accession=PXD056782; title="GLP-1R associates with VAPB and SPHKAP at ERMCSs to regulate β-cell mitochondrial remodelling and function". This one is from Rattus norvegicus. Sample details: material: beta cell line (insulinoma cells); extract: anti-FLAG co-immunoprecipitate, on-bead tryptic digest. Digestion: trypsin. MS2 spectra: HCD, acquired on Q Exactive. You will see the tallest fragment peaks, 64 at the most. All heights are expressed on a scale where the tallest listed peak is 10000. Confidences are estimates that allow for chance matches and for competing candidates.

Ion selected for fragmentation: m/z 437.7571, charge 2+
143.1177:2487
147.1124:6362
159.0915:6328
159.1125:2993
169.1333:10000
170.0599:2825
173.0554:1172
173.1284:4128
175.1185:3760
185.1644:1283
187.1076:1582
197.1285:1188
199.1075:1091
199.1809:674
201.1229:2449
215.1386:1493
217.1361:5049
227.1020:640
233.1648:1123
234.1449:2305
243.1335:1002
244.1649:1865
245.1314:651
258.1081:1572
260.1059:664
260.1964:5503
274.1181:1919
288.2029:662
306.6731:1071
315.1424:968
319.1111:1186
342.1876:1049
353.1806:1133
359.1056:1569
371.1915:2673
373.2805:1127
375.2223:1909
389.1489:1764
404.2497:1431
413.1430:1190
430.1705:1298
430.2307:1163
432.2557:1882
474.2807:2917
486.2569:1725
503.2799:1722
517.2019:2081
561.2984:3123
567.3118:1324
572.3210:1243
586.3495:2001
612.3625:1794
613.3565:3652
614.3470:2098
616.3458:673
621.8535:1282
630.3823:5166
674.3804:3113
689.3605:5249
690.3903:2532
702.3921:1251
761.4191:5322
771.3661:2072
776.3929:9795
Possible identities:
1. LMQELLK 90%
PTMs: none; Formula: C39H71N9O11S; Precursor mass error: +0.3 ppm; Intensity explained: 25%; Backbone bonds with an ion: 5 of 6; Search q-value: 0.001; Stretches of unproven order: Q3-E4
Assignments:
  147.1124 y1+
  217.1361 a2+
  245.1314 b2+
  260.1964 y2+
  353.1806 QEL-H2O internal
  371.1915 QEL internal
  373.2805 y3+
  389.1489 MQE internal
  613.3565 y5-NH3+
  630.3823 y5+
  761.4191 y6+